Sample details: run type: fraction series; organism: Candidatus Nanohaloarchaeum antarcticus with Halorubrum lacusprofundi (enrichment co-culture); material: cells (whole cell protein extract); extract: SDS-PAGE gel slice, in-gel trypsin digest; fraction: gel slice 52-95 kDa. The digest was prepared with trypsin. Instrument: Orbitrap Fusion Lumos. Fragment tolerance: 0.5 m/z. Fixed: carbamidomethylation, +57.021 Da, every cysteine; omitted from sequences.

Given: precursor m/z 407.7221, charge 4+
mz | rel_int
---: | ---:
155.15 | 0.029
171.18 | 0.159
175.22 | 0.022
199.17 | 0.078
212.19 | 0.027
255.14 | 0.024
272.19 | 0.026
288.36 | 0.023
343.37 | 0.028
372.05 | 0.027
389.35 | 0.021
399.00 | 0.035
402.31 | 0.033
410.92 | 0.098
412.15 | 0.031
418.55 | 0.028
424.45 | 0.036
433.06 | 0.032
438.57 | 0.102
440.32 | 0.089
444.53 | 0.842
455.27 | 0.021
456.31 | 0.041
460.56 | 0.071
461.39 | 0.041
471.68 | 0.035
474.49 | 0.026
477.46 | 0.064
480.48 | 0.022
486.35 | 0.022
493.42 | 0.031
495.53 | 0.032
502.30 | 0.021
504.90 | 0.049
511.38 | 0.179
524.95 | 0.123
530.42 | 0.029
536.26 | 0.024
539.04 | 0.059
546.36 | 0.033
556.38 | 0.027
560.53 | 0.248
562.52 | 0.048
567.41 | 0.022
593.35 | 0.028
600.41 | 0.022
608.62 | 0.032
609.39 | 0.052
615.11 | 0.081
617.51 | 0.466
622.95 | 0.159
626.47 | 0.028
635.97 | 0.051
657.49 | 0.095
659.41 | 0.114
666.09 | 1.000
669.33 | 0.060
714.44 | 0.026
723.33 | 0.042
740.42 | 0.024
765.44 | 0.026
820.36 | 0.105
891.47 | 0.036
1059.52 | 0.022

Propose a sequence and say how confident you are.
1. VVVPNAHREDAPAPR (prob. 99%)

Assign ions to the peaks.
171.18 is a2+; 175.22 is y1+; 199.17 is b2+; 272.19 is y2+; 343.37 is y3+; 440.32 is y4+; 444.53 is y12+++; 456.31 is y8++; 511.38 is y5+; 524.95 is y9++; 560.53 is y10++; 617.51 is y11++; 626.47 is y6+; 666.09 is y12++